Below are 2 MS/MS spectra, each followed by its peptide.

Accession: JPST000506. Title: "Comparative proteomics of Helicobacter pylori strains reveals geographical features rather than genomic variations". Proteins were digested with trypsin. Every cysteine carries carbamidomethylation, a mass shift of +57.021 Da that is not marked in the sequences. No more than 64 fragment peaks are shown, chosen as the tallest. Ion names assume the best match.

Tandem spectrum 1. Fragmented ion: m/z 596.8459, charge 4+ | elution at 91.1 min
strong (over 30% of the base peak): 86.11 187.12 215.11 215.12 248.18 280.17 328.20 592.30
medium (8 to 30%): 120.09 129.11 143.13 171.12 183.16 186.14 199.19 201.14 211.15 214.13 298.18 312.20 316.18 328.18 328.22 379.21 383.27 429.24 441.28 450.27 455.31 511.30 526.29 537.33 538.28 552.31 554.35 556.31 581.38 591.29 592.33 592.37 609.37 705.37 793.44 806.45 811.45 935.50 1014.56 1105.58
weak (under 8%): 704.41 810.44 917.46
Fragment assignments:
215.11 b2
592.30 y6
328.20 b3
592.33 p-H2O^4+
298.18 int. VTP
379.21 y3
441.28 b4
429.24 int. LDVT
705.37 y7
806.45 y8
554.35 b5
312.20 int. TPL
581.38 int. PLSLGI
1105.58 y11
935.50 y9
917.46 y9-H2O
Proposed peptide: DVLLLDVTPLSLGIETLGGVMTK 90%
Formula: C107H186N24O34S
Precursor error: +10.9 ppm
Bond coverage: 10 of 22
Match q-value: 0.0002
Organism: Helicobacter pylori

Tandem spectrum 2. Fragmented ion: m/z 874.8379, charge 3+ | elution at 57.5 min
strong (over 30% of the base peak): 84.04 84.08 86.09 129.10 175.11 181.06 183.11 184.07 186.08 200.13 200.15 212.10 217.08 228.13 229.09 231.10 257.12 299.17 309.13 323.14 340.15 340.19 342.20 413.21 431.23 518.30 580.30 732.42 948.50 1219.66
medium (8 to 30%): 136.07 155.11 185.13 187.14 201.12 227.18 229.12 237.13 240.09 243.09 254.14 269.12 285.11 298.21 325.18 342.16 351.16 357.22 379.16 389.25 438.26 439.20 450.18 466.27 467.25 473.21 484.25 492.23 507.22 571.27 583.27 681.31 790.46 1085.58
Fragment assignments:
200.13 a2
257.12 int. ANA
1219.66 y11
84.08 immonium K-NH3
299.17 b3
175.11 y1
228.13 b2
732.42 y6
518.30 y4
948.50 y8
84.04 immonium E-H2O
431.23 y7^2+
580.30 b6-NH3
413.21 b4
298.21 int. AIL
389.25 y3
484.25 b5
Proposed peptide: NIANAILIKPNQIGTISETLETIR 90%
Formula: C115H200N32O37
Precursor error: +6.3 ppm
Bond coverage: 11 of 23
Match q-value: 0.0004
Organism: Helicobacter pylori